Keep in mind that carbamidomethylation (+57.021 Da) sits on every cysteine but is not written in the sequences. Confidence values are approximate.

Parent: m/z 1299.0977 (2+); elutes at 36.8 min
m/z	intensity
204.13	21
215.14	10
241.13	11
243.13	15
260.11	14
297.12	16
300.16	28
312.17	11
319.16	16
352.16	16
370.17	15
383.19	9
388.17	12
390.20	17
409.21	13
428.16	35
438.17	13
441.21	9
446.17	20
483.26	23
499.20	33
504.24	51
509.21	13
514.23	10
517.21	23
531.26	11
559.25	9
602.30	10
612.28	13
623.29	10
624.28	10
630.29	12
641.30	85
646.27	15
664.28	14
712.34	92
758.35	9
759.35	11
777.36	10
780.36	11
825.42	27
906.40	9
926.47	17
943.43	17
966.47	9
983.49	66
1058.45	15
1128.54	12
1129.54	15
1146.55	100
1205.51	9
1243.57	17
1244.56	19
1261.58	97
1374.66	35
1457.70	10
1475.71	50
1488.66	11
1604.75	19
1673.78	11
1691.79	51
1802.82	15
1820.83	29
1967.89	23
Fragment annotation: 204.13 y2 +GK | 319.16 y3 +D | 390.20 y4 +A | 504.24 y5 +N | 641.30 y6 +H | 712.34 y7 +A | 825.42 y8 +I | 926.47 y9 +T | 983.49 y10 +G | 1146.55 y11 +Y | 1261.58 y12 +D | 1374.66 y13 +I | 1475.71 y14 +T | 1604.75 y15 +E | 1691.79 y16 +S | 1820.83 y17 +E | 1967.89 y18 +F | 243.13 b2 +IE | 300.16 b3 +G | 559.25 b6 +AGM | 630.29 b7 +A | 777.36 b8 +F | 906.40 b9 +E | 623.29 y6-H2O | 624.28 y6-NH3 | 966.47 y10-NH3 | 1128.54 y11-H2O | 1129.54 y11-NH3 | 1243.57 y12-H2O | 1244.56 y12-NH3 | 1457.70 y14-H2O | 1673.78 y16-H2O | 1802.82 y17-H2O | 612.28 b7-H2O | 759.35 b8-H2O | 1205.51 b12-H2O | 215.14 a2 | 531.26 a6 | 602.30 a7 | 260.11 internal-AGM | 438.17 internal-HNAD
ID: IEGAGMAFESETIDYGTIAHNADGK
Chance of being right: 0.99
Mods: none
Chemical formula: C111H169N29O41S
Monoisotopic mass: 2596.1751 Da
Matched intensity: 75%
Bonds covered: 20 of 24
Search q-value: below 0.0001
Organism: Flavobacterium johnsoniae
Observed mass: 2596.181 Da
Residues whose order the peaks leave open: I1-E2, A4-M6, G24-K25

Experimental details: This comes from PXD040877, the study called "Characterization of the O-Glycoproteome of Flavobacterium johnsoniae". Taxonomy: Flavobacterium johnsoniae UW101. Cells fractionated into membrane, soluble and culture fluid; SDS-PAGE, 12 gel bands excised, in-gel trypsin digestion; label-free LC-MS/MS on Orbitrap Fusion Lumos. Experimental condition: strain: UW101; extract: SDS-PAGE gel bands, trypsin digest. Peptides were produced with trypsin as the protease. Spectra from Orbitrap Fusion Lumos.